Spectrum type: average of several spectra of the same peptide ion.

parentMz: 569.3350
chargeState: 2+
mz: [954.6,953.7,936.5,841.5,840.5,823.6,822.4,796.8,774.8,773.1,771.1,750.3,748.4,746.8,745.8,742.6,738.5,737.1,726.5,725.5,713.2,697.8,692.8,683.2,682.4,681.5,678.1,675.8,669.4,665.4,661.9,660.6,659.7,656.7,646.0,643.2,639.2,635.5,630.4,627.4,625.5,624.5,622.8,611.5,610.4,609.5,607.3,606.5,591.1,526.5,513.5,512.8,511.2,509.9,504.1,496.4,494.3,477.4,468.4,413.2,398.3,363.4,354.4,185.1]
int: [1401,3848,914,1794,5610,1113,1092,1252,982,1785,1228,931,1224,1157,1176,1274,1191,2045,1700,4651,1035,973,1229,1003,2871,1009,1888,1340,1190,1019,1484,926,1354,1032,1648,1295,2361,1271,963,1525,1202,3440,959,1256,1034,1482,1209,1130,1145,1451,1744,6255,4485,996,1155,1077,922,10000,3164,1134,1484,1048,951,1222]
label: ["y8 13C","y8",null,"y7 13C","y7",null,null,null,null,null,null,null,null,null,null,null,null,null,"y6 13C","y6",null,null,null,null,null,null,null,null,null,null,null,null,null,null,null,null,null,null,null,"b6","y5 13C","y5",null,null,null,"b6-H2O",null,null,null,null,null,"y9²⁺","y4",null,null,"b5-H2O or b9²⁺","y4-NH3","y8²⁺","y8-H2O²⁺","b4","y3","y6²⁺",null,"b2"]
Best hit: IALDTILNHK
ID confidence: 0.99
Modifications: none; Formula: C51H88N14O15; Calculated monoisotopic mass: 1136.6554 Da; Matched intensity: 51%; Cleavages seen: 7 of 9; Species: Schizosaccharomyces pombe

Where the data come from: Material from Schizosaccharomyces pombe was analysed. Fragmentation method: CID. Expect fragment mass errors of up to 0.5 m/z.